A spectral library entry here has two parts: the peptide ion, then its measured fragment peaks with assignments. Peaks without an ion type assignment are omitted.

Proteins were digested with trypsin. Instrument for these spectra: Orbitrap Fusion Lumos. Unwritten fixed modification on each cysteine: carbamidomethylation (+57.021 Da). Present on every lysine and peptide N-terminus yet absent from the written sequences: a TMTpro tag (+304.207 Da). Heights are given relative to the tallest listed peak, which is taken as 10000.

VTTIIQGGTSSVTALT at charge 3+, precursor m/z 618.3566
BEGIN PEAKS
{120.065, 358} (y1)
{215.138, 603} (y2-H2O)
{233.149, 613} (y2)
{242.149, 654} (int(IQ))
{286.176, 416} (y3-H2O)
{305.213, 688} (intact tag)
{376.288, 451} (a1)
{404.282, 1859} (b1)
{505.330, 1316} (b2)
{588.366, 3766} (b3-H2O)
{606.377, 7600} (b3)
{691.464, 1209} (a4)
{701.448, 1883} (b4-H2O)
{719.460, 10000} (b4)
{832.544, 4300} (b5)
{960.603, 1601} (b6)
END PEAKS
Chance of being right: 99%

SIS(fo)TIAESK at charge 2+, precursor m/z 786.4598
BEGIN PEAKS
{305.213, 5235} (intact tag)
{392.246, 7792} (b1)
{451.320, 7673} (y1)
{505.330, 3700} (b2)
{538.351, 7961} (y2)
{620.358, 2836} (b3)
{667.394, 5671} (y3)
{721.402, 5719} (b4)
{738.431, 10000} (y4)
{777.451, 4069} (precursor-H2O²⁺)
{806.494, 2603} (a5)
{834.489, 8686} (b5)
{905.522, 5968} (b6)
{952.563, 1854} (y6)
{1034.571, 7186} (b7)
{1067.593, 3395} (y7)
{1121.604, 2453} (b8)
{1180.677, 2150} (y8)
END PEAKS
Chance of being right: 90%

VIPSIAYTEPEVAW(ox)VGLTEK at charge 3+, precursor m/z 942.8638
BEGIN PEAKS
{136.075, 968} (immonium Y)
{227.102, 2934} (int(EP))
{326.170, 3649} (int(PEV))
{369.213, 881} (int(PSIA))
{397.207, 2846} (int(PEVA))
{404.282, 3427} (b1)
{451.319, 4930} (y1)
{517.365, 9081} (b2)
{580.361, 3970} (y2)
{599.281, 1417} (int(PEVAW(ox)))
{681.408, 5770} (y3)
{683.439, 1748} (b4-H2O)
{701.449, 3091} (b4)
{786.539, 888} (a5)
{794.490, 2218} (y4)
{796.522, 851} (b5-H2O)
{814.533, 3592} (b5)
{851.513, 10000} (y5)
{885.569, 6637} (b6)
{950.580, 2794} (y6)
{1048.636, 2908} (b7)
{1149.682, 1284} (b8)
{1152.651, 1388} (y7)
{1223.695, 1374} (y8)
{1260.711, 1200} (b9-H2O)
{1278.722, 4902} (b9)
{1548.855, 1361} (y11)
END PEAKS
Chance of being right: 90%

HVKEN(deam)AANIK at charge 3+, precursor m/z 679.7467
BEGIN PEAKS
{305.215, 1646} (intact tag)
{442.273, 5190} (b1)
{451.319, 9000} (y1)
{487.324, 1280} (b3²⁺)
{541.341, 2017} (b2)
{551.847, 1857} (b4²⁺)
{564.401, 1679} (y2)
{609.355, 10000} (b5²⁺)
{737.423, 1878} (b8²⁺)
{793.964, 2061} (b9²⁺)
{820.518, 6759} (y5)
{935.550, 2539} (y6)
END PEAKS
Chance of being right: 99%